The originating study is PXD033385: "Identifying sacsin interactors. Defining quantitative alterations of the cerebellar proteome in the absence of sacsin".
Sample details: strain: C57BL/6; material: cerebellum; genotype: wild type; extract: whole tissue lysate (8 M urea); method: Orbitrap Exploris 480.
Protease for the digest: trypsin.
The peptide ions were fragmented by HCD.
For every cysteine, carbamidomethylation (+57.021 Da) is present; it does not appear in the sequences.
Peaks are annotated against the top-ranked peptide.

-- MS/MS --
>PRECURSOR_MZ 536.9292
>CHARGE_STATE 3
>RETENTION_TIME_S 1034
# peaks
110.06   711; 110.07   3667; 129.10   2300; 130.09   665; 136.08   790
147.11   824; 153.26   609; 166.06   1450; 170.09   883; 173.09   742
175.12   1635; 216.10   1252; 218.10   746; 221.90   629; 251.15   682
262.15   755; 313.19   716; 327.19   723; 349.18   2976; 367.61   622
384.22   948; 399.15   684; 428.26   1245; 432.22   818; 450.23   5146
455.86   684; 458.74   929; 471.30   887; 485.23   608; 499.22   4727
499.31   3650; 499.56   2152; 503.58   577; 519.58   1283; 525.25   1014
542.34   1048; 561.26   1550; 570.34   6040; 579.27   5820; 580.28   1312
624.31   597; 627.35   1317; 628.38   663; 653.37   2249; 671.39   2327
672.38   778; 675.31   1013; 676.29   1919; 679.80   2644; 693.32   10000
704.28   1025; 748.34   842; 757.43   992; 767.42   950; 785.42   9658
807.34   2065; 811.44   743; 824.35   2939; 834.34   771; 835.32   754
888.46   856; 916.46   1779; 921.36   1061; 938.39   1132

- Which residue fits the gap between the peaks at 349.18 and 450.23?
  The residue matching the gap of 101.05 is threonine (T), residue mass 101.05.

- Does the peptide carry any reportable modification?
  No modifications to list.

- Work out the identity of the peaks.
  y1 +R	175.12
y2 +S	262.15
y3 +S	349.18
y4 +T	450.23
y5 +E	579.27
y6 +N	693.32
y7 +M	824.35
y8 +N	938.39
b4	428.26
b6 +AA	570.34
b7 +T	671.39
b8 +N	785.42
b9 +M	916.46
b9 2+	458.74
b11 2+ +NE	580.28
y4-H2O	432.22
y5-H2O	561.26
y6-H2O	675.31
y6-NH3	676.29
y7-NH3	807.34
y8-NH3	921.36
b7-H2O	653.37
b7-H2O 2+	327.19
b8-H2O	767.42
b8-H2O 2+	384.22
a6	542.34
a8	757.43
internal AT	173.09
internal TN	216.10

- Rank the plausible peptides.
  ARTVAATNMNETSSR
Confidence: very strong, 99%

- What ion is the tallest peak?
  Ion y6 is the peak at m/z 693.32: the last 6 residues (NETSSR), charge 1+.

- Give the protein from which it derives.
  Kinesin-like protein KIF1C (KIF1C, O43896, Homo sapiens), residues 202 to 216 (not unique: other genes encoding it, 5).

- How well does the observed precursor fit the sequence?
  m/z (calc) = 536.9301; error = -1.7 ppm.

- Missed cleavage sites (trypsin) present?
  Yes: after R2 (1 in all).